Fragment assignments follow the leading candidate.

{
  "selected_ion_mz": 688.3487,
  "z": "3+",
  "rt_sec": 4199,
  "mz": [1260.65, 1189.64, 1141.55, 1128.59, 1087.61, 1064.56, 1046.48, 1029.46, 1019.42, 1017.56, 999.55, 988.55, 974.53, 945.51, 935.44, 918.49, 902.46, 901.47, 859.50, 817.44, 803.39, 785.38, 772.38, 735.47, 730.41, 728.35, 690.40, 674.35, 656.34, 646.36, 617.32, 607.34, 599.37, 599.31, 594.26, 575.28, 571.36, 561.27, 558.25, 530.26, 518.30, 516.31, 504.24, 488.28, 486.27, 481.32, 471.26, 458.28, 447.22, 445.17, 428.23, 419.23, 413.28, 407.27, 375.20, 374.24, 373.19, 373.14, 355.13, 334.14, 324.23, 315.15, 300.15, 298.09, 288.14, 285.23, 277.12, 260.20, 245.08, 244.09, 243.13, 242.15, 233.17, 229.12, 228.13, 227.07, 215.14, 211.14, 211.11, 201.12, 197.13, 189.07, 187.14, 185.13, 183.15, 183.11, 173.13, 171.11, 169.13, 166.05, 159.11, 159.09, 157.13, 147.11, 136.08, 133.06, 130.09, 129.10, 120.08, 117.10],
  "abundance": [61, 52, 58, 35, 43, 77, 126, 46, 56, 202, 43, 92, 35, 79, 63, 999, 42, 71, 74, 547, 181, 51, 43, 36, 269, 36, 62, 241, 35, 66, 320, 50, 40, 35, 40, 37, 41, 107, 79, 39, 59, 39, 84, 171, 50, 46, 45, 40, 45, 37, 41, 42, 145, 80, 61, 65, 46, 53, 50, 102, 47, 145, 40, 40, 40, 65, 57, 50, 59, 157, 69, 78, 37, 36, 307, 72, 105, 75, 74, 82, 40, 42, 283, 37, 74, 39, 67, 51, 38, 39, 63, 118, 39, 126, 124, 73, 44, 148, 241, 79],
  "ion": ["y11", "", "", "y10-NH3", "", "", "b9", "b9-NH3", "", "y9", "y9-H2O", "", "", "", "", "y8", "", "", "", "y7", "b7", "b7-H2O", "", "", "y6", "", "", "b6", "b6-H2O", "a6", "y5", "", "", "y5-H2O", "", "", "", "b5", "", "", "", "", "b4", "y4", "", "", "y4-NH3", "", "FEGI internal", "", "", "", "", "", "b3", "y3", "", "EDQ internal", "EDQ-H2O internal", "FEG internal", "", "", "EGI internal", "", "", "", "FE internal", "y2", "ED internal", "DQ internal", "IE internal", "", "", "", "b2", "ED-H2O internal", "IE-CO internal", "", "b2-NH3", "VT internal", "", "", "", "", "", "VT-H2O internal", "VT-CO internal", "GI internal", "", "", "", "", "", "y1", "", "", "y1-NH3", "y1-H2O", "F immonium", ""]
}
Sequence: VQFEGIEDQVTSLENNLK
Probability correct: 99%
Modified residues: none
Molecular formula: C89H143N23O33
Monoisotopic mass: 2062.0219 Da
Explained intensity: 63%
Backbone bonds with an ion: 15 of 17
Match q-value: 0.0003

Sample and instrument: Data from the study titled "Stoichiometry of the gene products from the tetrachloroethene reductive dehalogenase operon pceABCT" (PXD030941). Protease: trypsin. Instrument | Orbitrap Exploris 480.